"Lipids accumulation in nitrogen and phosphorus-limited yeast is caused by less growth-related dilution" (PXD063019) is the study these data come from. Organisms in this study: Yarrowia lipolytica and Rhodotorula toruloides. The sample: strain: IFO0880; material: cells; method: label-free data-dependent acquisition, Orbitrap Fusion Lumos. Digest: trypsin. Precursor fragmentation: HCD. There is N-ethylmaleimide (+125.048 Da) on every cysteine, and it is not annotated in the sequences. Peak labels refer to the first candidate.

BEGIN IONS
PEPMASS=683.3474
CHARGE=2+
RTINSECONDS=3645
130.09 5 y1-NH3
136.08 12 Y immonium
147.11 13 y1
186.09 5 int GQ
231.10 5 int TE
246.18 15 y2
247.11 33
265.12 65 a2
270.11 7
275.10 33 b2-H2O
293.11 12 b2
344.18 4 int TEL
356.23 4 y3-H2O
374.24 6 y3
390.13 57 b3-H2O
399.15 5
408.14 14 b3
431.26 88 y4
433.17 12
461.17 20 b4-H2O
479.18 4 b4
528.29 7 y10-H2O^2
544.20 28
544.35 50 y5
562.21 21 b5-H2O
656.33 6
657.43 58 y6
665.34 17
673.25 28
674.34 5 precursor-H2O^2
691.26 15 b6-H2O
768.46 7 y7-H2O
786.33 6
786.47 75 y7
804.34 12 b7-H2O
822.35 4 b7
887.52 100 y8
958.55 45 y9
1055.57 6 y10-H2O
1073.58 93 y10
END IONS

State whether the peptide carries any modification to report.
No, none.

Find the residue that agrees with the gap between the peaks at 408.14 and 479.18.
Delta = 71.04; match: alanine (A) (residue mass 71.04).

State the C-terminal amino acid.
K, that is, lysine.

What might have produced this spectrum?
* EYDATELIGQVK, secure, 99%

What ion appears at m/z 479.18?
You are looking at b4 at m/z 479.18, which corresponds to the first 4 residues (EYDA), charge 1+.